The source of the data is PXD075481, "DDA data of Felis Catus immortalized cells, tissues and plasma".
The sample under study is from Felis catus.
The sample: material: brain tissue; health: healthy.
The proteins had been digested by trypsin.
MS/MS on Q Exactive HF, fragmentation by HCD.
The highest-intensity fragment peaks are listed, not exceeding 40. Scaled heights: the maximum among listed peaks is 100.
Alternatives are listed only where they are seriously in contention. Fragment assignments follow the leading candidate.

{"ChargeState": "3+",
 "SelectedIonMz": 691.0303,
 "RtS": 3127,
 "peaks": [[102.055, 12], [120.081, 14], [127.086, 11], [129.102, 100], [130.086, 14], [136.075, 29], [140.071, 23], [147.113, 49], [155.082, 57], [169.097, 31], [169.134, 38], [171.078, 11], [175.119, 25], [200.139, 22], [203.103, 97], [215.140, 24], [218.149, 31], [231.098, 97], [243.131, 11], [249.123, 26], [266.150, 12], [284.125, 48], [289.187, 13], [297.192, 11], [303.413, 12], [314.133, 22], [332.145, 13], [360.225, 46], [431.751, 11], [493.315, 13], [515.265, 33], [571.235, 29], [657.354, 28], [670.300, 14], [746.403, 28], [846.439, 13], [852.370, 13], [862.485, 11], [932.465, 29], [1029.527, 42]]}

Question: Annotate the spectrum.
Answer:
147.113 y1 +K
218.149 y2 +A
289.187 y3 +A
360.225 y4 +A
746.403 y8
932.465 y10 +GE
1029.527 y11 +P
515.265 y11++
231.098 b2 +TE
332.145 b3 +T
846.439 b8
129.102 y1-H2O
130.086 y1-NH3
200.139 y2-H2O
314.133 b3-H2O
203.103 a2
127.086 int. PG-CO
155.082 int. PG
169.097 int. PA
249.123 int. TF
266.150 int. PAP
284.125 int. PGE
297.192 int. AKP
571.235 int. PGESEA
102.055 imm. E
120.081 imm. F

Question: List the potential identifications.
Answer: TETFAKPAPVPGESEAVAAAK (0.99)